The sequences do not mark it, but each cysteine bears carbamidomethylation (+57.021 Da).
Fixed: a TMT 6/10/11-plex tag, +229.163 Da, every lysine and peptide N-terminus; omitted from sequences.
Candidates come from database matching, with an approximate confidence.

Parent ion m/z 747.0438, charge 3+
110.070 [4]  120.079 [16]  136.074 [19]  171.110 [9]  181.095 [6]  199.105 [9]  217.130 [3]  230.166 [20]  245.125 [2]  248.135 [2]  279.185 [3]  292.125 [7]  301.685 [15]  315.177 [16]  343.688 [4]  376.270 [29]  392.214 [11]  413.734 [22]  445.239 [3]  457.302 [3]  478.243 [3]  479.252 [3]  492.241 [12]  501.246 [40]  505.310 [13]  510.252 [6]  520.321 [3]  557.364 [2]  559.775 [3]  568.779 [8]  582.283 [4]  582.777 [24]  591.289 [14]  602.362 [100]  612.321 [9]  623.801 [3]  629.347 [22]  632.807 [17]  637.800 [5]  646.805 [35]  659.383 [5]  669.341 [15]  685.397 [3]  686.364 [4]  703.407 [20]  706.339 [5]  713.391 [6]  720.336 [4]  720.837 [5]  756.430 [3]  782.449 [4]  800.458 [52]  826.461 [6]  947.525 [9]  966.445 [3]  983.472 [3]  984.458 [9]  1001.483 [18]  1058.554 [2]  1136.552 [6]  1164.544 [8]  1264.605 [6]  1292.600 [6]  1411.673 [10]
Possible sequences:
  ARGDGPW(+31.99)YQFPTPEK (confidence 90%)
Intensity explained: 81% | Bonds covered: 12 of 14 | Observed mass: 2238.110 Da | Order taken from the database: A1-R2, G3-D4
Annotation: 120.079 -> F immonium; 136.074 -> Y immonium; 171.110 -> internal-PT-CO; 181.095 -> internal-PT-H2O; 199.105 -> internal-PT; 217.130 -> internal-FP-CO; 230.166 -> whole tag; 245.125 -> internal-FP; 292.125 -> internal-YQ; 301.685 -> y3++; 315.177 -> b4++; 343.688 -> b5++; 376.270 -> y1; 392.214 -> b6++; 457.302 -> b2; 492.241 -> b7-H2O++; 501.246 -> b7++; 505.310 -> y2; 582.777 -> b8++; 602.362 -> y3; 612.321 -> b4-NH3; 629.347 -> b4; 637.800 -> b9-H2O++; 646.805 -> b9++; 669.341 -> b5-NH3; 685.397 -> y4-H2O; 686.364 -> b5; 703.407 -> y4; 720.336 -> b10++; 720.837 -> b10++ isotope; 782.449 -> y5-H2O; 800.458 -> y5; 947.525 -> y6; 983.472 -> b7-H2O; 984.458 -> b7-NH3; 1001.483 -> b7; 1058.554 -> y7-NH3; 1136.552 -> a8; 1164.544 -> b8; 1264.605 -> a9; 1292.600 -> b9

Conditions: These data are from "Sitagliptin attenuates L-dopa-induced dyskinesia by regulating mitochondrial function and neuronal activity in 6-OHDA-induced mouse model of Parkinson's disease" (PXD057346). Sample source (organism): Mus musculus. Protease for the digest: trypsin. The fragmentation method was HCD, and the measurements were made on Orbitrap Exploris 240.